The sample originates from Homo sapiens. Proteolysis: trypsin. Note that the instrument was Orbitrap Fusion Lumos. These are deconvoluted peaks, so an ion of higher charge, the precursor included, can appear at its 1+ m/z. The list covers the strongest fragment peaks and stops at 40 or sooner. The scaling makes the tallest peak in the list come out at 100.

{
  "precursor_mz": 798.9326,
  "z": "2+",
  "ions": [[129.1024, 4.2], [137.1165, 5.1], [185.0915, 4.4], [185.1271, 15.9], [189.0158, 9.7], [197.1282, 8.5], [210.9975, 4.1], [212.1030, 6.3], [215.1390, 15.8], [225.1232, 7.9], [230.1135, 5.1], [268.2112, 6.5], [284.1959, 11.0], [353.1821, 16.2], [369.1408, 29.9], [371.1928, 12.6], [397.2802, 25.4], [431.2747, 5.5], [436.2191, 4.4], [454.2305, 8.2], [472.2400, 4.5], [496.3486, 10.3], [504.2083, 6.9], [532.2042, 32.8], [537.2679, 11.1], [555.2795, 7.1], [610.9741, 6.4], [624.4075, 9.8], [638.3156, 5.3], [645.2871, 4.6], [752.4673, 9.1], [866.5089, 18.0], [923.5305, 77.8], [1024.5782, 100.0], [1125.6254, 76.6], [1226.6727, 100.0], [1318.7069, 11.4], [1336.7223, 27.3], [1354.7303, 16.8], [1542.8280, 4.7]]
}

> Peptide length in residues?
The peptide has 14 residues.

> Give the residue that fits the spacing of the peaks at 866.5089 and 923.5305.
A difference of 57.0216 is observed; it matches glycine (G), residue mass 57.0215.

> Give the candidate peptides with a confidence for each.
EIQTTTGNQQVLVR[+10.0083] (prob. 0.99)

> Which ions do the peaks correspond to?
* 185.1271 = y1
* 212.1030 = internal QT-H2O
* 215.1390 = a2
* 225.1232 = b2-H2O
* 230.1135 = internal QT
* 284.1959 = y2
* 353.1821 = b3-H2O
* 371.1928 = b3
* 397.2802 = y3
* 454.2305 = b4-H2O
* 472.2400 = b4
* 496.3486 = y4
* 555.2795 = b5-H2O
* 624.4075 = y5
* 752.4673 = y6
* 866.5089 = y7
* 923.5305 = y8
* 1024.5782 = y9
* 1125.6254 = y10
* 1226.6727 = y11
* 1336.7223 = y12-H2O
* 1354.7303 = y12

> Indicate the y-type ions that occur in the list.
y1, y2, y3, y4, y5, y6, y7, y8, y9, y10, y11 and y12.

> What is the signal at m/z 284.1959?
m/z 284.1959 is due to y2, that is, the last 2 residues (VR), charge 1+.